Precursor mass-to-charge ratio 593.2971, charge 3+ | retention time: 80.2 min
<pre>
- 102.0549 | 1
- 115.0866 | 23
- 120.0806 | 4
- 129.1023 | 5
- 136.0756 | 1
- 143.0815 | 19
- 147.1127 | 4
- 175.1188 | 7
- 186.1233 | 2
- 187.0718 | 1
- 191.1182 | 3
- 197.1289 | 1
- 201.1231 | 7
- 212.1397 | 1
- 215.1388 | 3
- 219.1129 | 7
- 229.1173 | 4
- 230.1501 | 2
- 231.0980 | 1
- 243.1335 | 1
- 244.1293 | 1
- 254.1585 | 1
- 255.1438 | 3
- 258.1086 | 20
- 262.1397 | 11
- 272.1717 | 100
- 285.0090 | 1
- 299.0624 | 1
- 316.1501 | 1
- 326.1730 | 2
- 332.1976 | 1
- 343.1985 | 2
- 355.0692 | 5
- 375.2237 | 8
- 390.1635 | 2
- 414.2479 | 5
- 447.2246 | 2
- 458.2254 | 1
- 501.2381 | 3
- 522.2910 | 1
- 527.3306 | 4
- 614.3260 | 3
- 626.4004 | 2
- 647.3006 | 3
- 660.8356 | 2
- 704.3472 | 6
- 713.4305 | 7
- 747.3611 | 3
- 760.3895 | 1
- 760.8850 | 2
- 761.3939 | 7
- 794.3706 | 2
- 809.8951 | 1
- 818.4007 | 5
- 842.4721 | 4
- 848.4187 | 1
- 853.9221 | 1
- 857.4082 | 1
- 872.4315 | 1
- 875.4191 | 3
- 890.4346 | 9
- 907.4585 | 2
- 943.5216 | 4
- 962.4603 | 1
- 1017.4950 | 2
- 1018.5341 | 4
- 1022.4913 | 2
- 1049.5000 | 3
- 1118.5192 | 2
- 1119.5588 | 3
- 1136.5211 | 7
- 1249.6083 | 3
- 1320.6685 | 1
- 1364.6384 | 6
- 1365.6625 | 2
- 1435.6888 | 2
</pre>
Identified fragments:
102.0549 → imm. E
115.0866 → a2
120.0806 → imm. F
143.0815 → b2
175.1188 → y1
187.0718 → internal AD
201.1231 → internal LS
212.1397 → internal TK-H2O
229.1173 → internal DL
230.1501 → internal TK
255.1438 → y2-NH3
258.1086 → b3
272.1717 → y2
316.1501 → internal DLS
390.1635 → internal SSNT
458.2254 → b5
501.2381 → y4
614.3260 → y5
660.8356 → y11++
704.3472 → y12++
760.8850 → y13++
761.3939 → y6
809.8951 → y14-NH3++
818.4007 → y14++
853.9221 → y15++
872.4315 → y7-H2O
890.4346 → y7
1017.4950 → b10
1018.5341 → y8
1320.6685 → y11
What it could be:
1. AADLSSNTKEFINDPR: 0.99
Matched intensity: 64%
Bonds covered: 12 of 15
Protein match: ATP synthase subunit J, mitochondrial (ATP18, P81450)
Residues: 30-45
Protein's organism: Saccharomyces cerevisiae
Measured neutral mass: 1776.869 Da
Order not fixed by the main ion series: S6-T8, N13-D14

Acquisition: Organism: Saccharomyces cerevisiae. The sample: material: mitochondria. Digest: trypsin. Instrument for these spectra: Orbitrap Exploris 480.